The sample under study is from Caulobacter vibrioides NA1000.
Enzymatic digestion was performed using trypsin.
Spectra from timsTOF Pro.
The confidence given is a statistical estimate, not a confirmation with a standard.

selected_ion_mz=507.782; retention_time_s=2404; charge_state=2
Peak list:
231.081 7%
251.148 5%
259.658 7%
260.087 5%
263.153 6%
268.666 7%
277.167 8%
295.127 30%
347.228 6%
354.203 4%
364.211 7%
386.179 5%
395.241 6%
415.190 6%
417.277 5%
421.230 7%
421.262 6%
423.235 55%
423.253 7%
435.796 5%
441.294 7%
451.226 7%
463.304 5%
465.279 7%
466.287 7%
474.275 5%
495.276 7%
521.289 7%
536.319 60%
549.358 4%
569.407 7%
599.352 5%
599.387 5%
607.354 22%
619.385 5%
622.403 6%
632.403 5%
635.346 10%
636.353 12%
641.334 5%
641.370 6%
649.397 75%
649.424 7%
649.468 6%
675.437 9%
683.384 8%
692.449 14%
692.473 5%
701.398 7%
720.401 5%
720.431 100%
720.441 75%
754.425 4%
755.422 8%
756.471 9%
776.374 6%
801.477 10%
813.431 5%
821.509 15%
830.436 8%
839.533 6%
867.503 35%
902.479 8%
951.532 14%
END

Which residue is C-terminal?
That is glutamate (E).

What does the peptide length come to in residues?
Length: 9 residues.

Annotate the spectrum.
251.148 = int. HI, 259.658 = b5-H2O(2+), 268.666 = b5(2+), 295.127 = y2, 395.241 = a4, 423.235 = b4, 465.279 = int. THIL, 536.319 = b5, 649.397 = b6, 720.441 = b7, 830.436 = y7, 867.503 = b8

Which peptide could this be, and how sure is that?
LATHILAFE - 0.98

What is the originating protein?
Energy-dependent translational throttle protein EttA (ettA, A0A0H3CA59), residues 507 to 515.

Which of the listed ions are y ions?
y2 and y7.

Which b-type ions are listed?
b4, b5, b6, b7 and b8.